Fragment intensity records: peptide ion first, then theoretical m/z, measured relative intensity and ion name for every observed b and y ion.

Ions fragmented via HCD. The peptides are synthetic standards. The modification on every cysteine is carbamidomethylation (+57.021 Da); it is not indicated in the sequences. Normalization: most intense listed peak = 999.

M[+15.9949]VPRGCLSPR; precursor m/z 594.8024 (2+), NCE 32
[
	175.12	761 (y1)
	247.11	385 (b2)
	272.17	276 (y2)
	359.20	139 (y3)
	471.75	999 (y8 2+)
	521.28	378 (y9 2+)
	689.34	533 (y6)
	830.40	241 (b7)
	917.43	679 (b8)
	942.49	155 (y8)
]

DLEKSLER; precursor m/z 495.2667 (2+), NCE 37
[
	175.12	304 (y1)
	229.12	297 (b2)
	304.16	78 (y2)
	316.69	95 (y5 2+)
	358.16	25 (b3)
	381.21	64 (y6 2+)
	417.25	153 (y3)
	437.75	99 (y7 2+)
	486.26	91 (b4)
	504.28	999 (y4)
	573.29	14 (b5)
	632.37	709 (y5)
	686.37	2 (b6)
	761.42	598 (y6)
	874.50	7 (y7)
]

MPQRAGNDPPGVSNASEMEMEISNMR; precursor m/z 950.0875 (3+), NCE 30
[
	175.12	63 (y1)
	306.16	18 (y2)
	420.20	54 (y3)
	435.70	33 (b8 2+)
	507.23	167 (y4)
	513.26	21 (b4)
	561.26	105 (b11 2+)
	610.80	81 (b12 2+)
	620.32	210 (y5)
	654.31	26 (b13 2+)
	711.33	25 (b14 2+)
	746.85	35 (b15 2+)
	749.36	144 (y6)
	755.36	60 (b7)
	790.37	24 (b16 2+)
	854.89	64 (b17 2+)
	870.39	999 (b8)
	880.40	264 (y7)
	941.41	113 (y17 2+)
	967.44	94 (b9)
	989.94	400 (y18 2+)
	1009.44	244 (y8)
	1121.52	31 (b11)
	1140.48	234 (y9)
	1220.58	117 (b12)
	1269.53	155 (y10)
	1356.56	268 (y11)
	1427.60	66 (y12)
	1541.64	28 (y13)
	1628.67	76 (y14)
]

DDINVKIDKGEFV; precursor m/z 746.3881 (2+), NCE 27
[
	118.09	47 (y1)
	231.06	234 (b2)
	265.15	733 (y2)
	344.15	431 (b3)
	394.20	26 (y3)
	451.22	42 (y4)
	458.19	800 (b4)
	468.26	44 (y8 2+)
	517.80	43 (y9 2+)
	549.79	22 (b10 2+)
	557.26	504 (b5)
	574.82	499 (y10 2+)
	579.31	183 (y5)
	614.31	443 (b11 2+)
	631.36	999 (y11 2+)
	685.35	38 (b6)
	687.85	482 (b12 2+)
	688.87	351 (y12 2+)
	694.34	306 (y6)
	798.44	198 (b7)
	807.42	397 (y7)
	913.46	150 (b8)
	935.52	781 (y8)
	1034.59	225 (y9)
	1041.56	97 (b9)
	1098.58	48 (b10)
	1148.63	213 (y10)
	1227.62	230 (b11)
	1261.72	11 (y11)
]

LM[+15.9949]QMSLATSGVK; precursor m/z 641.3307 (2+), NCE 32
[
	147.11	188 (y1)
	246.18	49 (y2)
	261.13	765 (b2)
	303.20	120 (y3)
	389.19	399 (b3)
	390.23	212 (y4)
	491.28	302 (y5)
	511.27	13 (y10 2+)
	520.23	47 (b4)
	562.32	399 (y6)
	584.79	173 (y11 2+)
	607.26	13 (b5)
	675.40	222 (y7)
	720.34	12 (b6)
	762.44	887 (y8)
	893.48	650 (y9)
	1021.53	999 (y10)
	1168.57	19 (y11)
]

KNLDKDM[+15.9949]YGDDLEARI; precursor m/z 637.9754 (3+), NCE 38
[
	132.10	40 (y1)
	243.15	134 (b2)
	288.20	111 (y2)
	301.19	18 (y5 2+)
	356.23	81 (b3)
	357.69	65 (b6 2+)
	359.24	999 (y3)
	431.21	27 (b7 2+)
	471.26	173 (b4)
	488.28	830 (y4)
	598.77	23 (b10 2+)
	599.35	40 (b5)
	601.37	741 (y5)
	656.28	47 (b11 2+)
	714.38	42 (b6)
	716.39	585 (y6)
	721.34	48 (y12 2+)
	778.85	53 (y13 2+)
	831.42	328 (y7)
	835.39	26 (y14 2+)
	861.41	26 (b7)
	888.44	773 (y8)
	892.41	25 (y15 2+)
	1051.51	377 (y9)
	1198.54	33 (y10)
	1313.57	17 (y11)
]